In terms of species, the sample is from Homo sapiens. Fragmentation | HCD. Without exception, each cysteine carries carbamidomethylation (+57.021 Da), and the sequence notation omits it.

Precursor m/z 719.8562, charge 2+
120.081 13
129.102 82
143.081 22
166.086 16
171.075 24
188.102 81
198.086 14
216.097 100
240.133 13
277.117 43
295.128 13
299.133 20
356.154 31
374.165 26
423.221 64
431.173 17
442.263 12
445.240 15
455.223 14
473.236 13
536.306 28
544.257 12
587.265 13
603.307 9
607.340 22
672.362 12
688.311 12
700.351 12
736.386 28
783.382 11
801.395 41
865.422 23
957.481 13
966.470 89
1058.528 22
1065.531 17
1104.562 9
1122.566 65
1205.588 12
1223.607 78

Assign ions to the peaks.
| m/z | ion |
|---|---|
| 166.09 | y1 |
| 295.13 | y2 |
| 423.22 | y3 |
| 536.31 | y4 |
| 607.34 | y5 |
| 736.39 | y6 |
| 865.42 | y7 |
| 966.47 | y8 |
| 1065.53 | y9 |
| 1122.57 | y10 |
| 1223.61 | y11 |
| 216.10 | b2 |
| 374.17 | b4 |
| 473.24 | b5 |
| 277.12 | y2-H2O |
| 1104.56 | y10-H2O |
| 1205.59 | y11-H2O |
| 603.31 | y11-H2O++ |
| 198.09 | b2-H2O |
| 299.13 | b3-H2O |
| 356.15 | b4-H2O |
| 455.22 | b5-H2O |
| 188.10 | a2 |
| 445.24 | a5 |
| 431.17 | TEEA internal |
| 442.26 | EALK internal |
| 120.08 | immonium F |

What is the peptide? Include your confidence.
NTTGVTEEALKEF, near certain

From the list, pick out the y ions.
y1, y2, y3, y4, y5, y6, y7, y8, y9, y10 and y11.

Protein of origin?
Spectrin alpha chain, non-erythrocytic 1 (SPTAN1, Q13813), residues 2316 to 2328.

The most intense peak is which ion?
mz=216.097; ion=b2; description=the first 2 residues (NT), charge 1+

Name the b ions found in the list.
b2, b4 and b5.